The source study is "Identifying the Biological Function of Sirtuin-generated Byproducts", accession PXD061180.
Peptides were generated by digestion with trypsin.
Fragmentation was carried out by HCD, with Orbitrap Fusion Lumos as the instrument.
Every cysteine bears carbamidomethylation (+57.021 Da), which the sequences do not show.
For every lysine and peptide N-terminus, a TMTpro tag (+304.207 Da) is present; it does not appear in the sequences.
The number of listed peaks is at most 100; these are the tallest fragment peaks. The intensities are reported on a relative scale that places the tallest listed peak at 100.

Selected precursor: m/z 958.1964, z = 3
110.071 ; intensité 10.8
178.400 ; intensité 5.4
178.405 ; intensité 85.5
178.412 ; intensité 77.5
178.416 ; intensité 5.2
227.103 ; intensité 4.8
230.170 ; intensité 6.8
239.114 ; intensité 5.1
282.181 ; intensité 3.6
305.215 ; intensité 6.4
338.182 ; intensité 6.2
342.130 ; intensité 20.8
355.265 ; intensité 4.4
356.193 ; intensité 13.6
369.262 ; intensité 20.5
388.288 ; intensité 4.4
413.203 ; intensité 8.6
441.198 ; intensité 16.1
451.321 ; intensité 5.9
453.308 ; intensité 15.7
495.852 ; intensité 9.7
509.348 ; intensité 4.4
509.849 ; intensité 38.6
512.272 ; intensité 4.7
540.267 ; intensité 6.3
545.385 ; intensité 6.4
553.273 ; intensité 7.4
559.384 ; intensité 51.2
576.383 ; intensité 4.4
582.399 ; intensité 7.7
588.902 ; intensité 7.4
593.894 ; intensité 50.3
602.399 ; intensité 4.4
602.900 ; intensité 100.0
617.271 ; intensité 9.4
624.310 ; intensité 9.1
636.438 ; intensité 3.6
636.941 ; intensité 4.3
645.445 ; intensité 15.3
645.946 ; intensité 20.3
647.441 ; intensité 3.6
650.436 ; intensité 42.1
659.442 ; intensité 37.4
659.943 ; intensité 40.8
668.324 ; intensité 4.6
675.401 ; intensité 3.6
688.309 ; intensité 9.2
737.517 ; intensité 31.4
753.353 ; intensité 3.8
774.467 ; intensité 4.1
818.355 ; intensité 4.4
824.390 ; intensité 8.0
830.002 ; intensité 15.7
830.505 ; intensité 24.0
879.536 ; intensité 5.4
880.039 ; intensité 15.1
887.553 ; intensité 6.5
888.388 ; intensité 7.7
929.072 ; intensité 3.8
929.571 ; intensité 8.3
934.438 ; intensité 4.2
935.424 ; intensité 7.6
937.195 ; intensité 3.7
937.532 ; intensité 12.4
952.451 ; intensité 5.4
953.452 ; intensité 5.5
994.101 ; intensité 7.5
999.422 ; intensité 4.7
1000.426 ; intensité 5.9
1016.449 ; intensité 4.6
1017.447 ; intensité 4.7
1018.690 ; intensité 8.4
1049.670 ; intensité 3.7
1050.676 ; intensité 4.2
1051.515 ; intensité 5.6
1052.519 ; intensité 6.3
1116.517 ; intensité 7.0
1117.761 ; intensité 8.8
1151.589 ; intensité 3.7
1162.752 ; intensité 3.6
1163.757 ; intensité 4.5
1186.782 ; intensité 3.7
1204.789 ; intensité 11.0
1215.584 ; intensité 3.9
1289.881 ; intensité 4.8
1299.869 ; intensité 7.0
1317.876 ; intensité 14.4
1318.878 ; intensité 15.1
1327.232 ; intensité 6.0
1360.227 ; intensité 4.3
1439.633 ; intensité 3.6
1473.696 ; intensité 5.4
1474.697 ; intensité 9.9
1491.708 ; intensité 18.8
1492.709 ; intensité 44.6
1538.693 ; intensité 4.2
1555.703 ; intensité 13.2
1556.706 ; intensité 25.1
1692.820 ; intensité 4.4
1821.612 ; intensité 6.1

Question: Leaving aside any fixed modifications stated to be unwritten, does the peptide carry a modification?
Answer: Yes, the peptide has oxidation on M19.

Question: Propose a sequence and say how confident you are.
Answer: KPALVSIPEDVVQAEAGGM(ox)HTV, 99%

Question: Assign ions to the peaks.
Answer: 110.071 is Imm-H; 227.103 is int(PE); 239.114 is int(HT); 282.181 is int(PAL); 305.215 is intact tag; 338.182 is y3-H2O; 342.130 is int(PED); 356.193 is y3; 369.262 is b1 2+; 441.198 is int(PEDV); 453.308 is b3 2+; 509.849 is b4 2+; 540.267 is int(PEDVV); 553.273 is y6-CH4SO; 559.384 is b5 2+; 593.894 is b6-H2O 2+; 602.900 is b6 2+; 617.271 is y6; 624.310 is y7-CH4SO; 650.436 is b7-H2O 2+; 659.442 is b7 2+; 659.943 is b7 2+ 13C; 668.324 is int(PEDVVQ); 688.309 is y7; 737.517 is b1; 753.353 is y8-CH4SO; 824.390 is y9-CH4SO; 830.002 is b10 2+; 830.505 is b10 2+ 13C; 879.536 is b11 2+; 888.388 is y9; 929.072 is b12 2+; 929.571 is b12 2+ 13C; 952.451 is y10-CH4SO; 953.452 is y10-CH4SO 13C; 999.422 is y10-NH3; 1016.449 is y10; 1017.447 is y10 13C; 1018.690 is b4; 1051.515 is y11-CH4SO; 1052.519 is y11-CH4SO 13C; 1117.761 is b5; 1186.782 is b6-H2O; 1204.789 is b6; 1289.881 is a7; 1299.869 is b7-H2O; 1317.876 is b7; 1318.878 is b7 13C; 1491.708 is y15-CH4SO; 1538.693 is y15-NH3; 1555.703 is y15